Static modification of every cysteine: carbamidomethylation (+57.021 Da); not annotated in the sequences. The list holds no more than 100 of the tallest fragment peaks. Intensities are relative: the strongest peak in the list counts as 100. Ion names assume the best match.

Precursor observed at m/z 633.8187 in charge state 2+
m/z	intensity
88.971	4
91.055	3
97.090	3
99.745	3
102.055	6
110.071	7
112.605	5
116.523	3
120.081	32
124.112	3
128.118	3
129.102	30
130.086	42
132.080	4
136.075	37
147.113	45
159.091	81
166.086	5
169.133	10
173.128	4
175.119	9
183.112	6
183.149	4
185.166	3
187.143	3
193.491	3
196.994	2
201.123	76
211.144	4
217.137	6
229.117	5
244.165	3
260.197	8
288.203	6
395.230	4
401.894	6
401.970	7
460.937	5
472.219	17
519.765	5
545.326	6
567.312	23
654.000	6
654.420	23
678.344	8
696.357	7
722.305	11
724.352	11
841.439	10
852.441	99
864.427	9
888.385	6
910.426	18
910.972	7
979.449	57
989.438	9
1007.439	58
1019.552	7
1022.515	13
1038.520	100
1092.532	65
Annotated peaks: 129.102 -> y1-H2O, 130.086 -> y1-NH3, 147.113 -> y1, 159.091 -> imm. W, 201.123 -> a2, 229.117 -> b2, 260.197 -> y2, 472.219 -> b4, 519.765 -> y9^2, 545.326 -> y5, 678.344 -> y6-H2O, 696.357 -> y6, 722.305 -> b6, 852.441 -> y8, 888.385 -> b8-H2O, 979.449 -> a9, 989.438 -> b9-H2O, 1007.439 -> b9, 1038.520 -> y9
Proposed peptides:
- DIWGVEPSTIK and a sodium ion in place of a proton (+21.982 Da), position not fixed by the fragments: very likely, 90%
Protein: Alpha-1,4 glucan phosphorylase (A0A3Q0KNL7); Position in protein: 819-829; Protein's organism: Schistosoma mansoni; Neutral mass: 1265.623 Da

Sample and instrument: Organism: Schistosoma mansoni. Conditions of this sample: material: esophageal fragment of adult worm; time: adult, 45 days after mouse infection. Protease used: trypsin. The spectra were recorded on Q Exactive HF.